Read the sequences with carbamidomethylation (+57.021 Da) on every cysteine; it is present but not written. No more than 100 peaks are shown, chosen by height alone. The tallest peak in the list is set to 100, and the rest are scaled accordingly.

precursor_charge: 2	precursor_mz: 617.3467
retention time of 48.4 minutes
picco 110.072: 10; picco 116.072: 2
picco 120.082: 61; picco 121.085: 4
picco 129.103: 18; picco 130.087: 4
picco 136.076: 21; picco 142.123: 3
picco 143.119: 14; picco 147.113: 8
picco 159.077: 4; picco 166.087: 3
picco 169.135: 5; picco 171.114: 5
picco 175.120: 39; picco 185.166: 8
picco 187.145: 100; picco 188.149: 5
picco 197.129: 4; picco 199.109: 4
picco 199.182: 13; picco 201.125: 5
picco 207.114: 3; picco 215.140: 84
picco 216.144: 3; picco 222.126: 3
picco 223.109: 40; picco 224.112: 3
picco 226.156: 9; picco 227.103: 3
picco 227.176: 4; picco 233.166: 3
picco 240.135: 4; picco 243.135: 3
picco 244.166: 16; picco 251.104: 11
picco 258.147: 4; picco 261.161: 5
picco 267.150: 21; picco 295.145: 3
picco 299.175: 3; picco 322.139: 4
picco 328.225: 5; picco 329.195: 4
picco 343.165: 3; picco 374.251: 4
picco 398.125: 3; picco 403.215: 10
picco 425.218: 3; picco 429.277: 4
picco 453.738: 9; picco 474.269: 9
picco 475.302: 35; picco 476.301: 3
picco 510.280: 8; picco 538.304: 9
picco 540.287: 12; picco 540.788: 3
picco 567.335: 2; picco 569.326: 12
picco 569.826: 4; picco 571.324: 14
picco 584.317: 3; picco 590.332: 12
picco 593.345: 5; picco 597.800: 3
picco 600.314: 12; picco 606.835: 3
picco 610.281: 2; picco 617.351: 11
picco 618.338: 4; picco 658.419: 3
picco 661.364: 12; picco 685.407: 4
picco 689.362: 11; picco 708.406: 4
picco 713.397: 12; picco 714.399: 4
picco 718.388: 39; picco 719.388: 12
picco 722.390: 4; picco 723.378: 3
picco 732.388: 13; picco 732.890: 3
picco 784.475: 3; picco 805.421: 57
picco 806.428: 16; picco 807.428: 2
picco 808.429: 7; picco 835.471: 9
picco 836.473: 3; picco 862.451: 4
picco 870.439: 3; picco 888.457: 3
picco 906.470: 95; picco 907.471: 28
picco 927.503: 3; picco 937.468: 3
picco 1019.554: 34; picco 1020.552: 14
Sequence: TLITSGADTAKR
Confidence: very strong
Lower-ranked matches: none
PTMs: none
Calculated mass: 1232.6725 Da
Precursor error: +5.2 ppm
Explained intensity: 56%
Protein: Serine/threonine-protein phosphatase 6 regulatory ankyrin repeat subunit A (ANKRD28, O15084)
Position in protein: 357-368
Precursor neutral mass: 1232.679 Da
Marked peaks: 175.12 y1, 187.15 a2, 188.15 a2 13C, 197.13 b2-H2O, 199.18 internal LI-CO, 215.14 b2, 216.14 b2 13C, 227.18 internal LI, 328.23 b3, 374.25 y3, 403.22 y8^2+, 429.28 b4, 453.74 y9^2+, 475.30 y4, 476.30 y4 13C, 510.28 y10^2+, 590.33 y5, 617.35 precursor^2+, 661.36 y6, 718.39 y7, 719.39 y7 13C, 805.42 y8, 806.43 y8 13C, 807.43 y8 13C2, 888.46 y9-H2O, 906.47 y9, 907.47 y9 13C, 1019.55 y10, 1020.55 y10 13C
Probable co-eluting peptide: VAQVLEGFITR (2+), giving 171.11 b2, 299.18 b3, 593.35 y5, 722.39 y6, 835.47 y7

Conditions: The analysed material came from Homo sapiens. Acquired with HCD fragmentation.